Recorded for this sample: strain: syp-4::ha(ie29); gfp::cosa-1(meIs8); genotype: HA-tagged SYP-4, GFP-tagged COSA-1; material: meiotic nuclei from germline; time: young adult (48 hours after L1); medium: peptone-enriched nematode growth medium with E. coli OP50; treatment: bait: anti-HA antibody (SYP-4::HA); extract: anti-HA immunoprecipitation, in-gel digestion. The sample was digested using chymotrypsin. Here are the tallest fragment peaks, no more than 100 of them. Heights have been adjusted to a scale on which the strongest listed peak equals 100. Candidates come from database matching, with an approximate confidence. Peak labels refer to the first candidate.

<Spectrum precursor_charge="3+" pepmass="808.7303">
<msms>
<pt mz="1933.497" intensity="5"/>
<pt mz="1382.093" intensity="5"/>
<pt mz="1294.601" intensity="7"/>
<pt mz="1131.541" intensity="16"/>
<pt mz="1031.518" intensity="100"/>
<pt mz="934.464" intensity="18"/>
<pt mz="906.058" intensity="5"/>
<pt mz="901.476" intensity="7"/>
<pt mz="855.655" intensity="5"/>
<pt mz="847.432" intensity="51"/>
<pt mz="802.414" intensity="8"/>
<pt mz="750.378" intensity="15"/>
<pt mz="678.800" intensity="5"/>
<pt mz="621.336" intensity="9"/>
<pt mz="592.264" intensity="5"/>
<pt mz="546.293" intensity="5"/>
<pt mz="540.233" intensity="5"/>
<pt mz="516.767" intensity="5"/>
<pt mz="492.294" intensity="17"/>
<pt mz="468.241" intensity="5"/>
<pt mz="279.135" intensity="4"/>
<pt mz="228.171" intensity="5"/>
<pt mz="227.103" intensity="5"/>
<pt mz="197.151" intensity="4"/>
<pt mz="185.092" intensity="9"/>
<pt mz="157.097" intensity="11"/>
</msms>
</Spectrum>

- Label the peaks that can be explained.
  157.097 (int PS-CO), 185.092 (int PS), 227.103 (int PE), 228.171 (b2), 492.294 (y4), 540.233 (int PSPEE), 621.336 (y5), 750.378 (y6), 802.414 (b7), 847.432 (y7), 901.476 (b8), 934.464 (y8), 1031.518 (y9), 1131.541 (b10), 1294.601 (b11)

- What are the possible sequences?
  VKLSEMNVDDYVPSPEEVRAF, 99%

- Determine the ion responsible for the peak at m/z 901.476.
  The peak at m/z 901.476 is the ion b8, which here means the first 8 residues (VKLSEMNV), charge 1+.

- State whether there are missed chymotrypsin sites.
  2 missed: after L3 and Y11.